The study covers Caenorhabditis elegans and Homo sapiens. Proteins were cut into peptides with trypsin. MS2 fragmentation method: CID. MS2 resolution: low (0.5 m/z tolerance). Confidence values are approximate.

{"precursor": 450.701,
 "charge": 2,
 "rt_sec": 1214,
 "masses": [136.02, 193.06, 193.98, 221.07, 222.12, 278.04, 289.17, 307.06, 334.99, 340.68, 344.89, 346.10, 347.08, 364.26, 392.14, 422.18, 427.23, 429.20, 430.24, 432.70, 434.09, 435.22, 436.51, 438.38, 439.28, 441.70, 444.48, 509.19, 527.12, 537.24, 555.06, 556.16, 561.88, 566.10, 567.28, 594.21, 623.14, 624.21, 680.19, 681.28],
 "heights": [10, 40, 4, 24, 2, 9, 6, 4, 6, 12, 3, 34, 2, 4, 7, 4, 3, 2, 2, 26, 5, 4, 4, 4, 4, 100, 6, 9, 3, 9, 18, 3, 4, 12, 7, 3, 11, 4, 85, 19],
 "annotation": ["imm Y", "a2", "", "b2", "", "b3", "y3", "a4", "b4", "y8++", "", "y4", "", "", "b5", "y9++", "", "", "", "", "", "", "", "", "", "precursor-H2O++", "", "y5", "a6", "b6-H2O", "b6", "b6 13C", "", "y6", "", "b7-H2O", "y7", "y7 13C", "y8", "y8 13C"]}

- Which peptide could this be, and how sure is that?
  GYGGGYGGGR
Conf.: confident, 99%

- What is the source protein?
  Neuropeptide-Like Protein (nlp-24, Q20011, Caenorhabditis elegans), residues 33 to 42.